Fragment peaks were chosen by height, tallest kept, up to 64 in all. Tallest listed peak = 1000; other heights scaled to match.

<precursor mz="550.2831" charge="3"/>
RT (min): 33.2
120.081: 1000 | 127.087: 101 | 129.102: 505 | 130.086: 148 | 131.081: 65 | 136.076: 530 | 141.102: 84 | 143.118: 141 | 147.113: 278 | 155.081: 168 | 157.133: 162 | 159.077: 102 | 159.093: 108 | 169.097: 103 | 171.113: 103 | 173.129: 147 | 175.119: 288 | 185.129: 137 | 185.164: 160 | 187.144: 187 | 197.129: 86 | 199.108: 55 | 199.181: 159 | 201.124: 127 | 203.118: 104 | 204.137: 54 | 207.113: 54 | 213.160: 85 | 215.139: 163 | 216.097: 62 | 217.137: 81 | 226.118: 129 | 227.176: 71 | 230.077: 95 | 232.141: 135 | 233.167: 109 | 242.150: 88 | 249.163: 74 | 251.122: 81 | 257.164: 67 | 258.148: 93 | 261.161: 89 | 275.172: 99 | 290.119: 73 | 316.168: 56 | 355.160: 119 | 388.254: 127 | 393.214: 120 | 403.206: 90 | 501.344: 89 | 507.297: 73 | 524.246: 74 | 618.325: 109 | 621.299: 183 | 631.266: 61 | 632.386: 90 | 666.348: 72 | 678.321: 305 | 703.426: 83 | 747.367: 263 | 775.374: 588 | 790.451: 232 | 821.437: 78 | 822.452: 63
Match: IIDNTGFLPGPYEGR
Probability: 99%
Other contenders: none close
PTMs: none
Formula: C75H113N19O23
Matched intensity: 35%
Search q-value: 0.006
Protein match: Polymeric immunoglobulin receptor (PIGR, A0A8V1ACV0)
Location: 307-321
Protein's organism: Gallus gallus
Neutral mass: 1647.827 Da
Residues the ladder does not order: D3-L8, Y12-E13
Annotation: 175.12 is y1, 232.14 is y2, 524.25 is y4, 621.30 is y5, 678.32 is y6, 775.37 is y7, 227.18 is b2, 199.18 is a2, 120.08 is immonium F, 136.08 is immonium Y

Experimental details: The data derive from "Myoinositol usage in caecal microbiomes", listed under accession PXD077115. This one is from Gallus gallus. Conditions of this sample: material: enrichment culture cell pellet from caecal digesta; treatment: 13C-labelled myo-inositol, 1 mM; dose: 1 mM; time: 8 hour incubation; medium: anaerobic minimal medium, 39 °C. Cleavage enzyme: trypsin. MS/MS on Q Exactive HF, fragmentation by HCD.